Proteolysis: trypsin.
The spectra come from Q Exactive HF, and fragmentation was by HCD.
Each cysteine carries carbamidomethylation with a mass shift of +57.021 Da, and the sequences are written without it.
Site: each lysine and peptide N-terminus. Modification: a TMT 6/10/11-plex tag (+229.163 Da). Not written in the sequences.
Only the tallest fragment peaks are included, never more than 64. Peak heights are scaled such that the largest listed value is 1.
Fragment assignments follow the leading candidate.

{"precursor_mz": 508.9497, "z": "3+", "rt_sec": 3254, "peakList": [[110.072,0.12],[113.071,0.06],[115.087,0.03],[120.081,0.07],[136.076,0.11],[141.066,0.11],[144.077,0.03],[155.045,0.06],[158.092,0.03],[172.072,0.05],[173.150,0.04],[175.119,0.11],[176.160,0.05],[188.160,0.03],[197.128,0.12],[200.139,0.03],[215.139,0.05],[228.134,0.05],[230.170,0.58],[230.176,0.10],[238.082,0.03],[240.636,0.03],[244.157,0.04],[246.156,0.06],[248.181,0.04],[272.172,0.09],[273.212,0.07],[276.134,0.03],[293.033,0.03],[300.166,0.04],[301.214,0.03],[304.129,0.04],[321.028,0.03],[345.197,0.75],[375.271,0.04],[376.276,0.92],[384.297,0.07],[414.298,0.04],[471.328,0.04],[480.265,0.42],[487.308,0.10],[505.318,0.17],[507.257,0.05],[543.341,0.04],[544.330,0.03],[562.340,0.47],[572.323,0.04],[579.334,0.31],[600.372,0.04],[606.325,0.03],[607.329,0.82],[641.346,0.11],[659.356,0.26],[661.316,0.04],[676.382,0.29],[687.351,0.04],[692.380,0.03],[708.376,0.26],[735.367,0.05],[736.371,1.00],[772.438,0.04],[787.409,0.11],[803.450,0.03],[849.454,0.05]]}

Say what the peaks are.
* 376.276 = y1
* 505.318 = y2
* 562.340 = y3
* 676.382 = y4
* 345.197 = b1
* 607.329 = b3
* 736.371 = b4
* 849.454 = b5
* 487.308 = y2-H2O
* 244.157 = y2-H2O^2+
* 544.330 = y3-H2O
* 659.356 = y4-NH3
* 772.438 = y5-NH3
* 480.265 = a2
* 579.334 = a3
* 708.376 = a4
* 144.077 = NG-CO internal
* 172.072 = NG internal
* 200.139 = IN-CO internal
* 228.134 = IN internal
* 136.076 = Y immonium
* 230.170 = whole tag

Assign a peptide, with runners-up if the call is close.
DYVEINGEK
Posterior probability: 0.99

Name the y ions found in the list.
y1, y2, y3 and y4.